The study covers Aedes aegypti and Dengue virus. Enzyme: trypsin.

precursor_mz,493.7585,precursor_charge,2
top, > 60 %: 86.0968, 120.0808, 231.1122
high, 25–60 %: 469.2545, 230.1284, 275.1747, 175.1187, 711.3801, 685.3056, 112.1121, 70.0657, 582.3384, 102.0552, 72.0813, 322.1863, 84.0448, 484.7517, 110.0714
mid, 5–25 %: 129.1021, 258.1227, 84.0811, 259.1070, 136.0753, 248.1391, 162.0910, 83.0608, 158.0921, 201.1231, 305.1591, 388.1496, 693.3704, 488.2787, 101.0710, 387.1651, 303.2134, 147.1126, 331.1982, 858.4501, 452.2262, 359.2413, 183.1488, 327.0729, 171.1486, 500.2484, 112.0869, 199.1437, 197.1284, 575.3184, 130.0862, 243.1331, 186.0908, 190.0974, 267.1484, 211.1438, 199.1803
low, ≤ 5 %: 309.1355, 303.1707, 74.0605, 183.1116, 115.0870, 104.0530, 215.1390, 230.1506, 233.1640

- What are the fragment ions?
  175.12: y1 +R; 322.19: y2 +F; 469.25: y3 +F; 582.34: y4 +L; 711.38: y5 +E; 858.45: y6 +F; 158.09: y1-NH3; 305.16: y2-NH3; 452.23: y3-NH3; 693.37: y5-H2O; 258.12: b2-H2O; 259.11: b2-NH3; 387.17: b3-H2O; 388.15: b3-NH3; 500.25: b4-H2O; 101.07: a1; 248.14: a2; 484.75: parent-H2O^2+; 215.14: internal EL-CO; 243.13: internal EL; 84.04: immonium E-H2O; 86.10: immonium L/I; 102.06: immonium E; 112.09: immonium R-NH3; 120.08: immonium F

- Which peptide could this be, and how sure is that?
  1. QFELFFR: very strong

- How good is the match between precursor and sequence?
  By calculation the m/z is 493.7584, which means an error of +0.3 ppm.

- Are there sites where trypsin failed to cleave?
  The peptide contains none.

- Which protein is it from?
  Aspartyl/asparaginy/proline hydroxylase domain-containing protein (5566108, A0A6I8U8K4, Aedes aegypti), residues 1224 to 1230; it is shared, with other genes numbering 2.

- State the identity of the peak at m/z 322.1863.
  m/z 322.1863 is due to y2, that is, the last 2 residues (FR), charge 1+.